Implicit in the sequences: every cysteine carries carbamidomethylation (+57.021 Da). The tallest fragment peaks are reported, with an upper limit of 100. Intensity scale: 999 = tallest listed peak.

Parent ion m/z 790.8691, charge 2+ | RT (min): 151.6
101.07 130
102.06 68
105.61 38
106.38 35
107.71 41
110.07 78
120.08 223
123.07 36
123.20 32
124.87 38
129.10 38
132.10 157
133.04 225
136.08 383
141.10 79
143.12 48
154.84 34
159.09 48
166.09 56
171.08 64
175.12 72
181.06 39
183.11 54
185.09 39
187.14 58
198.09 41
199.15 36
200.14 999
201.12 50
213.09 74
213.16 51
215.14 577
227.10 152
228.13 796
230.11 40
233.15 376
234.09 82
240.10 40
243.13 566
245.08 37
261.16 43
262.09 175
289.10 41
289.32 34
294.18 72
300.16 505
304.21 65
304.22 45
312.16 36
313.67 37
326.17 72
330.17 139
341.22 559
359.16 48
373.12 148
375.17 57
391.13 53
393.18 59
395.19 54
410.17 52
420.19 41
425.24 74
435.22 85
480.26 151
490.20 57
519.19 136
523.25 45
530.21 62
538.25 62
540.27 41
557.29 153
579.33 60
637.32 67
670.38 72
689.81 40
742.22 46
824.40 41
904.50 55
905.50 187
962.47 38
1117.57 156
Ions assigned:
101.07 Q immonium
102.06 E immonium
132.10 y1
133.04 C(cam) immonium
200.14 a2
215.14 y2-H2O
228.13 b2
233.15 y2
312.16 internal-ITD-H2O
330.17 internal-ITD
341.22 b3
359.16 internal-TEQ
373.12 internal-CTE-H2O
375.17 y3-H2O
391.13 internal-CTE
393.18 y3
425.24 b4-NH3
490.20 internal-TDIC
519.19 internal-CTEQ
540.27 b5-NH3
557.29 b5
670.38 b6
Possible peptides:
1. NLITDICTEQCTL (0.99)
PTMs: only the fixed ones | Chemical formula: C64H109N17O25S2 | Theoretical neutral mass: 1579.7222 Da | Precursor error: +0.9 ppm | Bond coverage: 7 of 12 | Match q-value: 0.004 | From protein: Nck-associated protein 1 (NCKAP1, Q9Y2A7) | Taxon: Homo sapiens | Neutral mass: 1579.724 Da

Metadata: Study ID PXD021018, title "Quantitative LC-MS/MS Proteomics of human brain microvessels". Sample from Homo sapiens. Sample details: material: brain microvessels; extract: tryptic peptides (FASP). Digestion enzyme: trypsin. MS/MS on Q Exactive HF, fragmentation by HCD.